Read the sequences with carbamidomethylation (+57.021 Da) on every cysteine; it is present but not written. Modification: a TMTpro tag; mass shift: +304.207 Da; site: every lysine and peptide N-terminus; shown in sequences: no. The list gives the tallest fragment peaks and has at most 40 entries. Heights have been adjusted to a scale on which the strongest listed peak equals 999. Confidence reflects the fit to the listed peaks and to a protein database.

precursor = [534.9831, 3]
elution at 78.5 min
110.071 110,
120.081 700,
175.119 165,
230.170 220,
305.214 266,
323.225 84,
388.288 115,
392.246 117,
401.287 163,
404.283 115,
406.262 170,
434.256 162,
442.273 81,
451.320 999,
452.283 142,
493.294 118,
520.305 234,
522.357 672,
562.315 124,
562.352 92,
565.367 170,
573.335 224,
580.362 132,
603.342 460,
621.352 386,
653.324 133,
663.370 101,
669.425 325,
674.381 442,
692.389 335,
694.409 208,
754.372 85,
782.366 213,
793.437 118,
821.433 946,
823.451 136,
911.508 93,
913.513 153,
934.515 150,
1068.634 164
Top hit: SQTAELFAK (0.99)
Theoretical neutral mass: 1601.9274 Da
Explained intensity: 63%
Cleavages seen: 8 of 8
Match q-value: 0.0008
Source protein: DnaJ heat shock protein family (Hsp40) member C13 (Dnajc13, D4AFX7)
Location: 1878-1886
Precursor neutral mass: 1601.927 Da
Residues the ladder does not order: none
Marked peaks:
| m/z | ion |
|---|---|
| 120.08 | Imm-F |
| 305.21 | intact tag |
| 392.25 | b1 |
| 451.32 | y1 |
| 520.31 | b2 |
| 522.36 | y2 |
| 603.34 | b3-H2O |
| 621.35 | b3 |
| 669.43 | y3 |
| 674.38 | b4-H2O |
| 692.39 | b4 |
| 793.44 | a5 |
| 821.43 | b5 |
| 934.52 | b6 |

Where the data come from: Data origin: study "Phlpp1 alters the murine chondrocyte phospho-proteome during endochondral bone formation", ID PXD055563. The analysed material came from Mus musculus. The sample: material: chondrocytes; extract: total protein (unenriched); fraction: 09. Digestion enzyme: trypsin. Spectra from Orbitrap Fusion Lumos.